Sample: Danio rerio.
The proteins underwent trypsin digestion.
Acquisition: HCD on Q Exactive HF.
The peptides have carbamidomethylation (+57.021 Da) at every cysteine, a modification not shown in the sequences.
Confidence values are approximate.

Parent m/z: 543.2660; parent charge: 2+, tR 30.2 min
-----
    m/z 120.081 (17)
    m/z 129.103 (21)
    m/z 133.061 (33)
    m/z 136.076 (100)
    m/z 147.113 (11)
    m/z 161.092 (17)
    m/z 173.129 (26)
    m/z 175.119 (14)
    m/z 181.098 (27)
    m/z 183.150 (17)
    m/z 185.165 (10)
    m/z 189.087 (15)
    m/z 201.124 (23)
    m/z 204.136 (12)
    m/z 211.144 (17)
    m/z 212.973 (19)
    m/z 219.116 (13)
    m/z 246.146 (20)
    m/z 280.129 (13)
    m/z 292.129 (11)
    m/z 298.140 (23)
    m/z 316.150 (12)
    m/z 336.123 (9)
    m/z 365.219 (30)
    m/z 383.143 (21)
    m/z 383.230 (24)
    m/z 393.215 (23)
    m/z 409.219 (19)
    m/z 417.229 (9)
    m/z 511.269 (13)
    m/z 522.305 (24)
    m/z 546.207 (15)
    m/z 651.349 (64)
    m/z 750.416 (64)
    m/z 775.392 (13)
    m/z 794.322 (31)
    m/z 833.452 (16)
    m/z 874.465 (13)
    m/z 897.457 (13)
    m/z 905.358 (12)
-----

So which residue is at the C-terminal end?
Arginine (R).

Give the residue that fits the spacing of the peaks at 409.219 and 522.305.
A residue mass of 113.084, that of leucine or isoleucine (L/I), matches the observed gap of 113.086.

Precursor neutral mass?
(m/z − 1.00728) × 2 = 1084.517 Da.

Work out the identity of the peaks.
175.12 y1 +R | 409.22 y3 +FS | 522.31 y4 +I | 651.35 y5 +E | 750.42 y6 +V | 897.46 y7 +M[+15.9949] | 189.09 b2 +TS | 336.12 b3 +M[+15.9949] | 833.45 y7-CH4SO | 161.09 a2 | 511.27 precursor-CH4SO^2 | 120.08 imm. F

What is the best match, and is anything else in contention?
1. TSM[+15.9949]VEIFSR (prob. 0.99)

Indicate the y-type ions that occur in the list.
y1, y3, y4, y5, y6 and y7.

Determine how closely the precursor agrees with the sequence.
Error -4.5 ppm vs. calculated m/z 543.2684.

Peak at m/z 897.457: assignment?
Assignment for m/z 897.457: y7, i.e. the last 7 residues (MVEIFSR), charge 1+.